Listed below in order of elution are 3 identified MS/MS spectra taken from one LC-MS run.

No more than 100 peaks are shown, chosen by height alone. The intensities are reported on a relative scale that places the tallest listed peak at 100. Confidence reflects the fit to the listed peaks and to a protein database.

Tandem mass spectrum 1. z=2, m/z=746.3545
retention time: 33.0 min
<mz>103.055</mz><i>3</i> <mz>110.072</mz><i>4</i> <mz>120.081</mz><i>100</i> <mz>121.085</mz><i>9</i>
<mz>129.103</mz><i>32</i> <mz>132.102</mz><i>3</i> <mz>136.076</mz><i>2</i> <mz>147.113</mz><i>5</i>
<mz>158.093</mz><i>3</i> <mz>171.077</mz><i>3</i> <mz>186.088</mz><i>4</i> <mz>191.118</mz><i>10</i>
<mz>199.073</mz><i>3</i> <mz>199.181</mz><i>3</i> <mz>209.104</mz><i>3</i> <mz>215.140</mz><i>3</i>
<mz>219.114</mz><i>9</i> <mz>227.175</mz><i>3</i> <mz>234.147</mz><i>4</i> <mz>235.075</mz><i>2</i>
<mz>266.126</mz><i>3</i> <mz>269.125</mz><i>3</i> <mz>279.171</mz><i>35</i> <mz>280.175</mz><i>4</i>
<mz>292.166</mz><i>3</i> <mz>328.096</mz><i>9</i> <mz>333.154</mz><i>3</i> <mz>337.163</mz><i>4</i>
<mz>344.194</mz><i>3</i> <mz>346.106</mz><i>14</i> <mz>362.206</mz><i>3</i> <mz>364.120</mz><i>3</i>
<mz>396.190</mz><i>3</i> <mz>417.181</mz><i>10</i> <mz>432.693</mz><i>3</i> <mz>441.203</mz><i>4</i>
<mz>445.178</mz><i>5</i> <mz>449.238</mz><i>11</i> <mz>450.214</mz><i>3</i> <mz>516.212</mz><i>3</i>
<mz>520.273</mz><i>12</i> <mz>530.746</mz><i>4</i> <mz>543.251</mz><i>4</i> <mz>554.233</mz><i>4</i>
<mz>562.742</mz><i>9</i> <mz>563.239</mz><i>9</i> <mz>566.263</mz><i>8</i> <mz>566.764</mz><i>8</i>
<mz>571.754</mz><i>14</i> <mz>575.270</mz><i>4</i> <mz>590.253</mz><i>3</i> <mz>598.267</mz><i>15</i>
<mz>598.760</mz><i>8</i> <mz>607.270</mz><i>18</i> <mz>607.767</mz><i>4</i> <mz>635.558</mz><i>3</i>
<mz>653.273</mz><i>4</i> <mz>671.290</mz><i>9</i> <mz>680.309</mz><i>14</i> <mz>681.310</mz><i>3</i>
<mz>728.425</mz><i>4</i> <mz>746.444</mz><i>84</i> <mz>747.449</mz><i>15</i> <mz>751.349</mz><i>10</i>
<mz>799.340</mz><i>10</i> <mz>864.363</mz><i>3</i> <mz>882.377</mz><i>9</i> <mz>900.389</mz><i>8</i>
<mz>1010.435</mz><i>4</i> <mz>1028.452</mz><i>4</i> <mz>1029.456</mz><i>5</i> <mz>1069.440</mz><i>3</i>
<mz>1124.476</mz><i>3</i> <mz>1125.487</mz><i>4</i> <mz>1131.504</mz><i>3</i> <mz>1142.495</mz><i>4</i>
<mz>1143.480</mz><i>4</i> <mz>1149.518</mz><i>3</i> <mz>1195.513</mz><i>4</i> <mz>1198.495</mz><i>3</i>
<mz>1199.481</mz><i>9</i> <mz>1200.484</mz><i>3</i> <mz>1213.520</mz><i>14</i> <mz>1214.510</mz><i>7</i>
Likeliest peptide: ESM[+15.9949]VAHQTQNAFL - very strong
Theoretical neutral mass: 1490.6824 Da
Mass error: +8.1 ppm
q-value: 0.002
Protein's organism: Dictyostelium discoideum
Specificity: one end was not made by the enzyme
Identified fragments:
  120.081 Imm-F
  279.171 y2
  607.270 b11²⁺
  598.267 b11-H2O²⁺
  571.754 b10²⁺
  346.106 b3-H2O
  1213.520 b11
  191.118 int. AF-CO
  799.340 b7
  562.742 b10-H2O²⁺
  121.085 Imm-F iso1
  882.377 b8-H2O
  219.114 int. AF
  563.239 b10-H2O²⁺ iso1
  671.290 b6
  598.760 b11-NH3²⁺
  900.389 b8
  445.178 b4-H2O
  110.072 Imm-H
  607.767 b11²⁺ iso1
  1125.487 b10-NH3
  1195.513 b11-H2O
  1010.435 b9-H2O
  1142.495 b10
  653.273 b6-H2O
  186.088 int. NA
  280.175 y2 iso1
  337.163 int. AHQ
  1028.452 b9
  266.126 int. HQ
  132.102 y1
  1124.476 b10-H2O
  158.093 int. NA-CO
  516.212 b5-H2O
  333.154 int. NAF
  209.104 int. AH
  199.073 b2-H2O
  364.120 b3
  235.075 int. SM[+15.9949]

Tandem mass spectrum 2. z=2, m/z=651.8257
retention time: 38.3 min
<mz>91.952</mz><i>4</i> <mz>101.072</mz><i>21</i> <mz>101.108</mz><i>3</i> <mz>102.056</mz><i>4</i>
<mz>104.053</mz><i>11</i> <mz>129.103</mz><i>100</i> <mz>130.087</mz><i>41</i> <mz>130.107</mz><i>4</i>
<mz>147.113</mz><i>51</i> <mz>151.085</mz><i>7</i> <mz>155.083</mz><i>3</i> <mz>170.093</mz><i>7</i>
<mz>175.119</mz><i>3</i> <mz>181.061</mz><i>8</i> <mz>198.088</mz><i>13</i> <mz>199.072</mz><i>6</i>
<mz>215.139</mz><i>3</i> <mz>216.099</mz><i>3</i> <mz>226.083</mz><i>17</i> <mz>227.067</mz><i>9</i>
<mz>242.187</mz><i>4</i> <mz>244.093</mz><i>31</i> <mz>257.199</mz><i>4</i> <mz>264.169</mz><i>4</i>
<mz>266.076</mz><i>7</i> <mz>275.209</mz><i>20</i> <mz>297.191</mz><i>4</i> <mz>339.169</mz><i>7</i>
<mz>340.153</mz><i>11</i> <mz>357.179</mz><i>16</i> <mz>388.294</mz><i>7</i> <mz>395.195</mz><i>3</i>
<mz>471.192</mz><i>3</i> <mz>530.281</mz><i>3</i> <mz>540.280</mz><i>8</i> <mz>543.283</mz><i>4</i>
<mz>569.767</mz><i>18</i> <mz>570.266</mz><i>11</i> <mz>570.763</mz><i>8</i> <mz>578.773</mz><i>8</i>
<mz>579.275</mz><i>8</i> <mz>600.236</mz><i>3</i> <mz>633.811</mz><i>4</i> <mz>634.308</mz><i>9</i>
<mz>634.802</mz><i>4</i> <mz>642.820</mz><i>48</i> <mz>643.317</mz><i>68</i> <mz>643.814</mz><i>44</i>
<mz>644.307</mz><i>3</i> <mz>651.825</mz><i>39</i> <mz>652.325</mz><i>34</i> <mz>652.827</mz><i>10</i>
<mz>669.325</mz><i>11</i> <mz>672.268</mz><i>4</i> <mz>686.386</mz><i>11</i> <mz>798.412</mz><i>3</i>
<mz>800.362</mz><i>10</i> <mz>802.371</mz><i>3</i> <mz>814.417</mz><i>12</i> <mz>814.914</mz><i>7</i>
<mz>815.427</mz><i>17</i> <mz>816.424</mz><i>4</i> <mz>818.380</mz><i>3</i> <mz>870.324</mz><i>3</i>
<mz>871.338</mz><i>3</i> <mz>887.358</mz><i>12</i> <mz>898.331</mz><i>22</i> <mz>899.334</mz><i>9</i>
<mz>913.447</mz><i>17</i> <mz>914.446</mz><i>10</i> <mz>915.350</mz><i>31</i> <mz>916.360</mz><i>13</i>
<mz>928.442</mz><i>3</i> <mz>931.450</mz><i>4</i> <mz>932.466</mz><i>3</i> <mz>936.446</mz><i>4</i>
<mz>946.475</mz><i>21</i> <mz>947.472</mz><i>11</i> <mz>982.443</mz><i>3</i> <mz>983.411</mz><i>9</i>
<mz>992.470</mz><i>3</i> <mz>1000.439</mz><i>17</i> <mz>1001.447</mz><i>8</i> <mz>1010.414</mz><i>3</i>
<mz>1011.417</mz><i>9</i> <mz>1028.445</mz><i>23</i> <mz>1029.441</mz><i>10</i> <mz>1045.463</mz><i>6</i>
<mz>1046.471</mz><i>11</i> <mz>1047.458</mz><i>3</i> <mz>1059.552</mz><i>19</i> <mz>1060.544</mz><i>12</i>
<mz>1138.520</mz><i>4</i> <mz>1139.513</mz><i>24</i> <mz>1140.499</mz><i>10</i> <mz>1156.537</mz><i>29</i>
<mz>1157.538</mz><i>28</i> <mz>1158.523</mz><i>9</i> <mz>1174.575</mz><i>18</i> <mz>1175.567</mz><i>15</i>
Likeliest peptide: QDLMEFEIKK and a sodium ion in place of a proton (+21.982 Da), position not fixed by the fragments - strong
Protein's organism: Dictyostelium discoideum
Identified fragments:
  129.103 y1-H2O
  643.317 parent-NH3²⁺
  147.113 y1
  642.820 parent-H2O²⁺
  643.814 parent-NH3²⁺ iso1
  130.087 y1-NH3
  651.825 parent²⁺
  652.325 parent²⁺ iso1
  244.093 b2
  915.350 b7
  1156.537 b9
  1157.538 b9 iso1
  1139.513 b9-NH3
  1028.445 b8
  898.331 b7-NH3
  101.072 a1
  946.475 y7
  275.209 y2
  1059.552 y8
  569.767 b9-H2O²⁺
  1174.575 y9
  815.427 y6
  226.083 b2-H2O
  1000.439 a8
  357.179 b3
  916.360 b7 iso1
  887.358 a7
  340.153 b3-NH3
  104.053 Imm-M
  570.266 b9-H2O²⁺ iso1
  947.472 y7 iso1
  686.386 y5
  652.827 parent²⁺ iso2
  1029.441 b8 iso1
  227.067 b2-NH3
  899.334 b7-NH3 iso1
  1011.417 b8-NH3
  579.275 y9-NH3²⁺
  578.773 b9²⁺
  540.280 int. FE[+21.9819]IK
  1001.447 a8 iso1
  570.763 b9-H2O²⁺ iso2
  388.294 y3
  339.169 b3-H2O
  257.199 y2-H2O
  242.187 int. IK
  102.056 Imm-E
  130.107 y1-H2O iso1
  816.424 y6 iso1
  1138.520 b9-H2O
  471.192 b4-NH3
  530.281 y8²⁺
  600.236 b5-NH3
  101.108 Imm-K
  1010.414 b8-H2O
  216.099 a2
  798.412 y6-NH3

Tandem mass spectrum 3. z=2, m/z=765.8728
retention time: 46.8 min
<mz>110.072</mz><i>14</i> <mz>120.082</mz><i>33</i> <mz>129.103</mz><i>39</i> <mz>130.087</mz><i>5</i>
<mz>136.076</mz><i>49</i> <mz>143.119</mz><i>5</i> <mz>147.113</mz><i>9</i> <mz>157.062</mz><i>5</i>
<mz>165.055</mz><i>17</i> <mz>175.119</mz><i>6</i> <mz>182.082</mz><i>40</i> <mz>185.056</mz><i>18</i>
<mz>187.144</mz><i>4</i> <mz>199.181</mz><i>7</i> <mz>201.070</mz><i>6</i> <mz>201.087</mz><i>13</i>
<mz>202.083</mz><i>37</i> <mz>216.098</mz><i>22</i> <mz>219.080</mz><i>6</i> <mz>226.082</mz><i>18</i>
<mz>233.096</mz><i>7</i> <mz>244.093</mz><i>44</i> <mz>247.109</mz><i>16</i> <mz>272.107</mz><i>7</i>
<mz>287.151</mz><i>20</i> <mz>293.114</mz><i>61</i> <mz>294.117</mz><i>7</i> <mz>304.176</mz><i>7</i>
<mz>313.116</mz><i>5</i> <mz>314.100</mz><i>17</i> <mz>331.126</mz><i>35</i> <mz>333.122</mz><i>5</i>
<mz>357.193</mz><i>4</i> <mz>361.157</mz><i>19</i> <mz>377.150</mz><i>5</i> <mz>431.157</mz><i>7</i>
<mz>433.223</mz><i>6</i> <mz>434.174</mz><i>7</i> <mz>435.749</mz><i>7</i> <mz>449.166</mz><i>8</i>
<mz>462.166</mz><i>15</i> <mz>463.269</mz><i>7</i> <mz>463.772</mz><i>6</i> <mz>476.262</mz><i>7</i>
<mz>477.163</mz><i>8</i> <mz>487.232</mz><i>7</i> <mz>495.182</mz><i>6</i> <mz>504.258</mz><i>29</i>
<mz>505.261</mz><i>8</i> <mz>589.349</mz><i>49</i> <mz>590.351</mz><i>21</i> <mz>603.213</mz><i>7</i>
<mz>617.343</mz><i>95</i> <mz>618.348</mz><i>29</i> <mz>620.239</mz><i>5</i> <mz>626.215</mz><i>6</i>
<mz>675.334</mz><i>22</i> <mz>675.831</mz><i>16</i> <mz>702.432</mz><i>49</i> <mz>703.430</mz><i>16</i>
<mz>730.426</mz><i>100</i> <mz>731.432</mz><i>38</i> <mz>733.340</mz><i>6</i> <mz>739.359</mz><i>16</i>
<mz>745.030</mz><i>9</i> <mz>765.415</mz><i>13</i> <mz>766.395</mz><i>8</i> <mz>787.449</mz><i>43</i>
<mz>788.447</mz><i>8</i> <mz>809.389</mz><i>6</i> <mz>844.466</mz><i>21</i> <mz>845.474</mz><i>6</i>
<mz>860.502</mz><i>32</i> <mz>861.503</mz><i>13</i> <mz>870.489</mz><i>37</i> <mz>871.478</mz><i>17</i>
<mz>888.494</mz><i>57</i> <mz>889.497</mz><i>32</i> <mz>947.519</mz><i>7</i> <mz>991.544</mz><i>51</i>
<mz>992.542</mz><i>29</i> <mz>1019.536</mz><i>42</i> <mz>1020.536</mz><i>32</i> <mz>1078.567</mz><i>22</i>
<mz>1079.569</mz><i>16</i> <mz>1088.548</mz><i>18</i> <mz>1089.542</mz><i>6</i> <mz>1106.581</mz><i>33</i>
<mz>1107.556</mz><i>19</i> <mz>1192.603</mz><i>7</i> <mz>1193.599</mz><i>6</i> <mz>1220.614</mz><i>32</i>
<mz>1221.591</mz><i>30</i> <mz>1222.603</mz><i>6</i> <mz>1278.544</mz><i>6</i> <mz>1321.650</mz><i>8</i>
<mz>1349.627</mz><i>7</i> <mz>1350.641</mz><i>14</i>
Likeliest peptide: FREAIIGTMSNEY - very strong
Theoretical neutral mass: 1529.7184 Da
Mass error: +8.2 ppm
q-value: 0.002
Protein's organism: Dictyostelium discoideum
Specificity: one end was not made by the enzyme
Identified fragments:
  730.426 b6
  617.343 b5
  293.114 y2-H2O
  888.494 b8
  991.544 a9
  136.076 Imm-Y
  589.349 a5
  702.432 a6
  244.093 int. NE
  787.449 b7
  1019.536 b9
  182.082 y1
  731.432 b6 iso1
  202.083 int. SN
  870.489 b8-H2O
  331.126 int. SNE
  1106.581 b10
  120.082 Imm-F
  1220.614 b11
  1020.536 b9 iso1
  860.502 a8
  889.497 b8 iso1
  504.258 b4
  992.542 a9 iso1
  618.348 b5 iso1
  675.334 b12²⁺
  216.098 int. NE-CO
  590.351 a5 iso1
  287.151 b2-NH3
  1088.548 b10-H2O
  226.082 int. NE-H2O
  871.478 b8-NH3
  675.831 b12²⁺ iso1
  703.430 a6 iso1
  462.166 int. MSNE
  201.087 int. EA
  861.503 a8 iso1
  788.447 b7 iso1
  505.261 b4 iso1
  304.176 b2
  476.262 a4
  434.174 int. TMSN
  294.117 y2-H2O iso1
  487.232 b4-NH3
  435.749 b8-H2O²⁺
  233.096 int. TM
  201.070 int. MS-H2O
  433.223 b3
  219.080 int. MS
  626.215 y5-NH3
  313.116 int. SNE-H2O
  333.122 int. MSN
  377.150 int. GTMS

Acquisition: Sample organism: Dictyostelium discoideum. Proteins were cut into peptides with trypsin. Instrument used: Q Exactive. Fragmentation used: HCD.